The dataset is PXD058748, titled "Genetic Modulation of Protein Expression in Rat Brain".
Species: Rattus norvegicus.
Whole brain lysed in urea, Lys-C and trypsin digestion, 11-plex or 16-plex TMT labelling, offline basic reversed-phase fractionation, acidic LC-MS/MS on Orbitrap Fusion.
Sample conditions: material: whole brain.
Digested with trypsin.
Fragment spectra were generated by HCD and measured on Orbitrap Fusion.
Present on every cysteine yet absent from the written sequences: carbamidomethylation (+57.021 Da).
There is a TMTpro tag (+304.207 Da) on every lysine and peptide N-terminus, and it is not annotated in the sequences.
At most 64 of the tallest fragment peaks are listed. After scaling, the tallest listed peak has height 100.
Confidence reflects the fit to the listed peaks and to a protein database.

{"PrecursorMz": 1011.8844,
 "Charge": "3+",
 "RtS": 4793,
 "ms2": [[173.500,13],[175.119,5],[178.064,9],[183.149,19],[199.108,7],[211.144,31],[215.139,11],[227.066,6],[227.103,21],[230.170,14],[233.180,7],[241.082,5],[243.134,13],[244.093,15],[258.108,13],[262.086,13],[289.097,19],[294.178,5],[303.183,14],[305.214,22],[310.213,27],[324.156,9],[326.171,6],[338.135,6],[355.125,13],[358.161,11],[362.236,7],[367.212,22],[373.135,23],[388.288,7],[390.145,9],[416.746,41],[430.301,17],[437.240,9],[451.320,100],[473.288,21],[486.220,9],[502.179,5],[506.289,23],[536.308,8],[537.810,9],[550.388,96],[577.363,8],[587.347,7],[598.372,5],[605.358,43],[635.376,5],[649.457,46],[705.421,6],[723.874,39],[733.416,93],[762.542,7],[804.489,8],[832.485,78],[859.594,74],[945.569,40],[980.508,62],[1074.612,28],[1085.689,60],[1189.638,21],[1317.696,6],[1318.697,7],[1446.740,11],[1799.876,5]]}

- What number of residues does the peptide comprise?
  Residue count: 22.

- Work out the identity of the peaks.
  451.320 y1+, 550.388 y2+, 649.457 y3+, 762.542 y4+, 859.594 y5+, 430.301 y5++, 1085.689 y7+, 362.236 b1+, 506.289 b3+, 605.358 b4+, 733.416 b5+, 832.485 b6+, 945.569 b7+, 1074.612 b8+, 1189.638 b9+, 1317.696 b10+, 1446.740 b11+, 598.372 y8-H2O++, 587.347 b4-H2O+, 577.363 a4+, 705.421 a5+, 804.489 a6+, 183.149 internal PL-CO, 199.108 internal PE-CO, 211.144 internal PL, 215.139 internal LT, 227.103 internal PE, 243.134 internal LE, 244.093 internal DQ, 258.108 internal QE, 262.086 internal TC, 289.097 internal CQ, 310.213 internal PLV, 324.156 internal PEP, 355.125 internal EDQ-H2O, 358.161 internal LED, 373.135 internal EDQ, 390.145 internal TCQ, 437.240 internal PEPL, 486.220 internal LEDQ, 502.179 internal EDQE, 536.308 internal PEPLV, 635.376 internal PEPLVV, 305.214 whole tag, 1318.697 b10+ isotope

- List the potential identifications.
  GGSVQVLEDQELTCQPEPLVVK
Reliability: 99%
Close rivals: nothing close

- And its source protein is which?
  Methanethiol oxidase (Selenbp1, Q8VIF7), residues 358 to 379.

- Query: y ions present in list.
  y1, y2, y3, y4, y5 and y7.